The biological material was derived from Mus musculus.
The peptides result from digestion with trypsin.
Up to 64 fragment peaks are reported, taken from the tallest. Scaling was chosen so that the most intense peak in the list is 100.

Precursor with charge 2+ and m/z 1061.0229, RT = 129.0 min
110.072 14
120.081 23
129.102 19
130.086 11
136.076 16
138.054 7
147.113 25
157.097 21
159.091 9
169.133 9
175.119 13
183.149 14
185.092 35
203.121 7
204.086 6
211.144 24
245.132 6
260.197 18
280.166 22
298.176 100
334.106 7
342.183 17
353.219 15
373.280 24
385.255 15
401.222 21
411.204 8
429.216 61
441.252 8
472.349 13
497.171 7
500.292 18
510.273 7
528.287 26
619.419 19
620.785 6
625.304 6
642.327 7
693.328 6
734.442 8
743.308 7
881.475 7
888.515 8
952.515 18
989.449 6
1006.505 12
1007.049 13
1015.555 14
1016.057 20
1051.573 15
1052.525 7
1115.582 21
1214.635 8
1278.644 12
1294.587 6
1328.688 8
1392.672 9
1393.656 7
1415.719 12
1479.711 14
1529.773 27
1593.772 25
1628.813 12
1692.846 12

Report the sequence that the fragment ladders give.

The uncharged mass of the precursor at m/z 1061.0229 (2+) is 2120.031 Da.

y ions, from the C-terminus, starting at water plus a proton (19.018):
y1 147.113: +128.095 = K
y2 260.197: +113.084 = L/I
y3 373.280: +113.083 = L/I
y4 472.349: +99.069 = V
y5 619.419: +147.070 = F
y6 734.442: +115.023 = D
y7 881.475: +147.033 = M(+15.99)
y8 952.515: +71.040 = A
y9 1115.582: +163.067 = Y
y10 1278.644: +163.062 = Y
y12 1479.711: +201.067 = perhaps N + S (order unknown)
y13 1593.772: +114.061 = N
Mass difference, last y ion to MH+: 527.27 = a gap that this step does not resolve

Start at 1.007 (a proton) and follow the b series from the N-terminus:
b2 185.092: +184.085 = perhaps P + S (order unknown)
b3 298.176: +113.084 = L/I
b4 429.216: +131.040 = M
b5 528.287: +99.071 = V
b6 642.327: +114.040 = N

Putting the steps together: [184.085]LMVN[201.067]YYAM[+15.9949]DFVLLK. This is not a full sequence. Any L could be I.

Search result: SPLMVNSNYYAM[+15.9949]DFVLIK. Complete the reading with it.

184.085 Da is SP, whose residues add up to 184.085.
201.067 Da is SN, whose residues add up to 201.075.
Peptide mass: 2120.032 Da (calculated).

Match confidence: 0.99
Explained peaks: y1 = 147.113, y2 = 260.197, y3 = 373.280, y4 = 472.349, y5 = 619.419, y6 = 734.442, y7 = 881.475, y8 = 952.515, y9 = 1115.582, y10 = 1278.644, y12 = 1479.711, y13 = 1593.772, b2 = 185.092, b3 = 298.176, b4 = 429.216, b5 = 528.287, b6 = 642.327, y1-H2O = 129.102, y1-NH3 = 130.086, y8-CH4SO = 888.515, y11-CH4SO = 1328.688, y12-CH4SO = 1415.719, b3-H2O = 280.166, b4-H2O = 411.204, b5-H2O = 510.273, b6-NH3 = 625.304, a2 = 157.097, a4 = 401.222, a5 = 500.292, int(PL-CO) = 183.149, int(PL) = 211.144, int(LM) = 245.132, int(AM[+15.9949]D) = 334.106, int(PLM) = 342.183, int(PLMV) = 441.252, int(YAM[+15.9949]D) = 497.171, immonium F = 120.081, immonium Y = 136.076